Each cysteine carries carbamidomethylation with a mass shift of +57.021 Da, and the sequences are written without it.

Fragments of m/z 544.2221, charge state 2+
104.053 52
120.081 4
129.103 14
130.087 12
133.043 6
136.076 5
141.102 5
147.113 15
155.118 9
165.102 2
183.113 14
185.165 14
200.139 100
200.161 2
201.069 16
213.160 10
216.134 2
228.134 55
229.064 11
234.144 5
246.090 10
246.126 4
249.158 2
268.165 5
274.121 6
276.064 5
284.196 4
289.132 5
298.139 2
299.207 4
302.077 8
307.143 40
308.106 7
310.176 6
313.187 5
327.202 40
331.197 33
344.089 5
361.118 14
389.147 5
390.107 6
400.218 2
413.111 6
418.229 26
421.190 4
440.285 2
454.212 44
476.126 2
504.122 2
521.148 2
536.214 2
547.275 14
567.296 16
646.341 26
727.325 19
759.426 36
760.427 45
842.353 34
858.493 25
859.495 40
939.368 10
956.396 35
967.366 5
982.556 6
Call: MNDCIFCK (0.99)
Calculated monoisotopic mass: 1086.4297 Da | Matched intensity: 38% | Bonds covered: 7 of 7 | Protein: HIT family protein (BSQ49_07985, A0A3S6QQ05) | Protein positions: 1-8 | Protein's organism: Liquorilactobacillus hordei | Neutral mass: 1086.430 Da
Assigned peaks:
| m/z | ion |
|---|---|
| 147.113 | y1 |
| 307.143 | y2 |
| 454.212 | y3 |
| 567.296 | y4 |
| 727.325 | y5 |
| 842.353 | y6 |
| 956.396 | y7 |
| 246.090 | b2 |
| 361.118 | b3 |
| 521.148 | b4 |
| 129.103 | y1-18 |
| 130.087 | y1-17 |
| 289.132 | y2-18 |
| 939.368 | y7-17 |
| 229.064 | b2-17 |
| 344.089 | b3-17 |
| 504.122 | b4-17 |
| 389.147 | internal DCI |
| 390.107 | internal NDC |
| 421.190 | internal CIF |
| 536.214 | internal DCIF |
| 104.053 | immonium M |
| 120.081 | immonium F |
| 133.043 | immonium C(cam) |
Likely co-fragmented peptide: NLVIVESPSK (2+), giving b2 228.134, y2 234.144, b3 327.202, y3 331.197, y4 418.229, b4 440.285, y5 547.275, y6 646.341, y7 759.426, y8 858.493

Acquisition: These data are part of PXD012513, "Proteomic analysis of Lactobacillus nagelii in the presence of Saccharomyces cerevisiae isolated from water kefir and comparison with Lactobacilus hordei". Conditions of this sample: organism: Liquorilactobacillus hordei; strain: TMW 1.1822; material: whole culture cells; treatment: none (single culture); time: 10 hour; medium: water kefir medium. The peptides result from digestion with trypsin. The instrument was Q Exactive HF, and the fragmentation method was HCD.